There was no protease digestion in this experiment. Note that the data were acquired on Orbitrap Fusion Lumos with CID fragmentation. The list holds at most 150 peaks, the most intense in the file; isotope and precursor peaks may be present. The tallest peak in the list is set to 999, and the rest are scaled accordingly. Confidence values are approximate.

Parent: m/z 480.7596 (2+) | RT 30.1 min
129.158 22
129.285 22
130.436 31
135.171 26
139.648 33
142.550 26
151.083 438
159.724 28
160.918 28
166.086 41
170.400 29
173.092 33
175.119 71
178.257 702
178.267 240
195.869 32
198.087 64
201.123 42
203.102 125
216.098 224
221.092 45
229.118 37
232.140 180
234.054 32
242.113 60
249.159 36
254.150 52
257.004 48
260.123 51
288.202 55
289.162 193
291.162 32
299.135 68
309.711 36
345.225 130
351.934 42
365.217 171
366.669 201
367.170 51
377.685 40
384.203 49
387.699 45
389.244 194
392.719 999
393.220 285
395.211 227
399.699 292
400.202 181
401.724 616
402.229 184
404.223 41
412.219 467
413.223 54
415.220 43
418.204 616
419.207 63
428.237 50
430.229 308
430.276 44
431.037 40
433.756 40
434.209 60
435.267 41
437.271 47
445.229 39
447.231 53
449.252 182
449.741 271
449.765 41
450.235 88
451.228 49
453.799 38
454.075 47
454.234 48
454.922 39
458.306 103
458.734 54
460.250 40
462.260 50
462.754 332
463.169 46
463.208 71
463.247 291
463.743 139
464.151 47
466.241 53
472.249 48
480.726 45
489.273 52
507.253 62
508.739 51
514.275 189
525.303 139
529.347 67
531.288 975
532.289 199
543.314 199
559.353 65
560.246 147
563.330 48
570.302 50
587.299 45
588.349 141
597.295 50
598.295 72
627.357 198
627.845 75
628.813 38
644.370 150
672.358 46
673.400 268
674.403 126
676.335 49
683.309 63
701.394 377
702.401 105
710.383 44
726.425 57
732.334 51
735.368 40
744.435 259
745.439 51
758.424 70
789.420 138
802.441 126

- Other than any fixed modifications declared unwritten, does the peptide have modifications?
  No.

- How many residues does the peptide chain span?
  Peptide length = 9 residues.

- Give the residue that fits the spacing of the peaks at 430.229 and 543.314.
  The gap amounts to 113.085; the matching residue is leucine or isoleucine (L/I) at residue mass 113.084.

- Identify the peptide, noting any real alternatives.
  SATGLIENR (99%)

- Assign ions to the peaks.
  int. AT 173.092, y1 175.119, b3-H2O 242.113, b3 260.123, y2 289.162, b4-H2O 299.135, y7-H2O^2 392.719, y7-H2O^2 isotope 393.220, y7^2 401.724, y7^2 isotope 402.229, b5-H2O 412.219, b5-H2O isotope 413.223, y3 418.204, y3 isotope 419.207, y8-H2O^2 428.237, b5 430.229, p-NH3^2 472.249, b6-H2O 525.303, y4 531.288, y4 isotope 532.289, b6 543.314, y5 644.370, b7 672.358, y6 701.394, y6 isotope 702.401, y7 802.441

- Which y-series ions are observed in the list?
  y1, y2, y3, y4, y5, y6 and y7.

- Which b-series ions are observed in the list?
  b3, b5, b6 and b7.